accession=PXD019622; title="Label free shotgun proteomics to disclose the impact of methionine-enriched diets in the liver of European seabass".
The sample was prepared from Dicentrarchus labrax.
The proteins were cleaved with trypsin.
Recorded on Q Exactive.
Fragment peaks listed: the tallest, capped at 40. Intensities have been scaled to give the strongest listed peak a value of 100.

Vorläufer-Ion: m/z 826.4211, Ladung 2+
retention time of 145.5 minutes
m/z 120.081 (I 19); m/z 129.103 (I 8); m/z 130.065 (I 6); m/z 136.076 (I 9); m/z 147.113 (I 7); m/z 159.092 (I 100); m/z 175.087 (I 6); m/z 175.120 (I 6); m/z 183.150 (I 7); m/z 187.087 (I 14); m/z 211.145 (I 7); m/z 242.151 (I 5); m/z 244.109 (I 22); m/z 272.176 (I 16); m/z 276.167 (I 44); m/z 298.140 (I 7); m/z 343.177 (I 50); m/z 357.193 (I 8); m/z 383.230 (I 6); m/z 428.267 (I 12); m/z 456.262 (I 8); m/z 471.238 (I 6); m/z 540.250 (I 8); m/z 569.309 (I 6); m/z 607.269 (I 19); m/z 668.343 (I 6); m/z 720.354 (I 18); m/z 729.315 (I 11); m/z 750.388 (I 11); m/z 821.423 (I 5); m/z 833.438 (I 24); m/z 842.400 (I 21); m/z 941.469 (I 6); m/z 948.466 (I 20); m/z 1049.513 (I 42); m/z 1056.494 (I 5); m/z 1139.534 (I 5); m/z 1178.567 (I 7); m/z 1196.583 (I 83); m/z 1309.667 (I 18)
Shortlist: {"VGWIFTDLLSEDTR": "firm"}
Elemental formula: C75H114N18O24
Calculated monoisotopic mass: 1650.8253 Da
Cleavages seen: 9 of 13
Order taken from the database: V1-W3, S10-D12
Peak labels:
m/z 120.081 (I 19) immonium F; m/z 129.103 (I 8) a2; m/z 130.065 (I 6) ?; m/z 136.076 (I 9) ?; m/z 147.113 (I 7) ?; m/z 159.092 (I 100) immonium W; m/z 175.087 (I 6) ?; m/z 175.120 (I 6) y1; m/z 183.150 (I 7) ?; m/z 187.087 (I 14) ?; m/z 211.145 (I 7) ?; m/z 242.151 (I 5) ?; m/z 244.109 (I 22) internal GW; m/z 272.176 (I 16) ?; m/z 276.167 (I 44) y2; m/z 298.140 (I 7) ?; m/z 343.177 (I 50) b3; m/z 357.193 (I 8) internal GWI; m/z 383.230 (I 6) ?; m/z 428.267 (I 12) a4; m/z 456.262 (I 8) b4; m/z 471.238 (I 6) ?; m/z 540.250 (I 8) ?; m/z 569.309 (I 6) ?; m/z 607.269 (I 19) y5; m/z 668.343 (I 6) ?; m/z 720.354 (I 18) y6; m/z 729.315 (I 11) ?; m/z 750.388 (I 11) ?; m/z 821.423 (I 5) ?; m/z 833.438 (I 24) y7; m/z 842.400 (I 21) ?; m/z 941.469 (I 6) ?; m/z 948.466 (I 20) y8; m/z 1049.513 (I 42) y9; m/z 1056.494 (I 5) ?; m/z 1139.534 (I 5) ?; m/z 1178.567 (I 7) y10-H2O; m/z 1196.583 (I 83) y10; m/z 1309.667 (I 18) y11